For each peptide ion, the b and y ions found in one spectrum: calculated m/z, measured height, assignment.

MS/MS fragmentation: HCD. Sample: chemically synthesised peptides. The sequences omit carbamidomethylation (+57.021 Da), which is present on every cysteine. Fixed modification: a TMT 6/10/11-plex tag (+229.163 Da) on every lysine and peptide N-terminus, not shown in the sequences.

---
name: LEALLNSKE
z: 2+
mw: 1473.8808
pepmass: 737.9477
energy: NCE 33
masses: [343.254,472.297,505.318,543.334,592.350,656.418,664.421,706.393,769.502,819.477,883.545,932.561,970.577,1003.599,1132.641]
heights: [95,100,22,74,47,95,94,84,63,70,24,37,9,49,53]
ion: ["b1","b2","y2","b3","y3","b4","b8^2+","y4","b5","y5","b6","y6","b7","y7","y8"]

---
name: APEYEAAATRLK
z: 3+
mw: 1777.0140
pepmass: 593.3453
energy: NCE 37
masses: [301.207,323.234,373.758,376.276,398.260,409.276,444.795,480.314,489.360,527.303,544.835,626.367,645.338,690.366,690.888,739.414,746.509,817.546,819.409,888.583,890.446,959.620,961.483,1032.520,1251.726]
heights: [60,1,2,45,1,2,2,45,26,22,2,20,9,13,4,100,2,2,20,3,8,2,5,2,2]
ion: ["b1","y3^2+","y4^2+","y1","b2","y5^2+","y6^2+","y7^2+","y2","b3","y8^2+","y9^2+","b10^2+","b4","y10^2+","y11^2+","y4","y5","b5","y6","b6","y7","b7","b8","y9"]

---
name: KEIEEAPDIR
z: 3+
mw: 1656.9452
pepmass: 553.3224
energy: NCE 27
masses: [175.119,288.203,358.739,415.281,479.802,544.324,571.320,579.842,685.882,742.424]
heights: [2,61,3,2,2,7,1,10,100,1]
ion: ["y1","y2","b2^2+","b3^2+","b4^2+","b5^2+","y5","b6^2+","b8^2+","b9^2+"]

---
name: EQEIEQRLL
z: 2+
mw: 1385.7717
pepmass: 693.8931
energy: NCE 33
masses: [132.102,245.186,359.213,401.287,487.271,529.346,571.804,616.314,628.346,658.388,729.398,771.472,858.441,900.515,986.499,1028.573]
heights: [3,12,47,7,19,100,97,50,26,13,53,24,81,7,10,18]
ion: ["y1","y2","b1","y3","b2","y4","b7^2+","b3","b8^2+","y5","b4","y6","b5","y7","b6","y8"]

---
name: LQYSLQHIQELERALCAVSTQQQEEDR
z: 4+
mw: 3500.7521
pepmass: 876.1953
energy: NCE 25
masses: [550.309,606.851,761.742,794.765,804.348,823.776,932.407,1120.487,1145.540]
heights: [67,33,67,100,33,33,33,67,33]
ion: ["b7^2+","b8^2+","b17^3+","b18^3+","y6","b19^3+","y7","y9","y19^2+"]

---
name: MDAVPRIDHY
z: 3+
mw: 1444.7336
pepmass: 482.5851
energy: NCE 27
masses: [182.081,319.140,400.706,450.252,476.238,485.759,547.275,564.308,632.837,646.343,800.405,970.510]
heights: [17,3,6,3,28,16,21,100,62,7,15,1]
ion: ["y1","y2","y6^2+","b6^2+","b2","y8^2+","b3","b8^2+","b9^2+","b4","y6","y8"]

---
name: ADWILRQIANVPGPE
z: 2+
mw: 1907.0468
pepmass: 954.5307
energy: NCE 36
masses: [148.060,245.113,301.207,302.135,399.187,416.234,498.256,556.824,602.314,613.366,648.885,705.906,715.398,755.441,803.967,828.482,832.478,984.583,1080.580,1193.664,1225.725,1296.763,1306.748,1410.806,1492.827,1509.874]
heights: [1,100,8,41,81,36,5,3,6,5,9,64,11,16,2,6,5,2,1,2,1,1,1,7,3,4]
ion: ["y1","y2","b1","y3","y4","b2","y5","b7^2+","b3","b8^2+","b9^2+","b10^2+","b4","b11^2+","b12^2+","b5","b13^2+","b6","y10","y11","b8","b9","y12","b10","y13","b11"]